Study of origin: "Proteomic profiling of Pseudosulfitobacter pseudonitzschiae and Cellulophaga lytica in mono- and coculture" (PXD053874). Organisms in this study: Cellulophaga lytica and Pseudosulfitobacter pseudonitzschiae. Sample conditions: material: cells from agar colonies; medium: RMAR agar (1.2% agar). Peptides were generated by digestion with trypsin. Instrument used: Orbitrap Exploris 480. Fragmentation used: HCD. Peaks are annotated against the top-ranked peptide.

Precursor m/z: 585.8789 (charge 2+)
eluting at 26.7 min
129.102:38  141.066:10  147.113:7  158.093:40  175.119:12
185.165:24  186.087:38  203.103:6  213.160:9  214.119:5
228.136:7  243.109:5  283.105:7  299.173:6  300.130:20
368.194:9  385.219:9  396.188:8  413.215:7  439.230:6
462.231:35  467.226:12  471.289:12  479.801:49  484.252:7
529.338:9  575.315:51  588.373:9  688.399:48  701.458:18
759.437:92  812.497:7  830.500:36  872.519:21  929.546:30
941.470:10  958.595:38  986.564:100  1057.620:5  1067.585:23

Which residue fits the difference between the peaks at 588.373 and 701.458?
The gap is 113.085, which matches leucine or isoleucine (L/I), residue mass 113.084.

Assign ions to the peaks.
y9²⁺ (479.80), y9 (958.60), y1-H2O (129.10), y8 (830.50), a2 (185.17), y7 (701.46), y9-NH3²⁺ (471.29), y6 (588.37), y10²⁺ (529.34), b2 (213.16), y8-H2O (812.50), y1 (147.11), int. GLG (228.14)

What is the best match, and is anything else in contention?
LVKELTGLGLK [0.99]
Apparently also in the isolation window: NAGGLAIIGTER/2 at m/z 586.33, with y1 (175.12), b2 (186.09), b3 (243.11), b4 (300.13), b5 (413.22), y4 (462.23), b6 (484.25), y5 (575.32), y6 (688.40), y7 (759.44), y8 (872.52), y9 (929.55), y10 (986.56)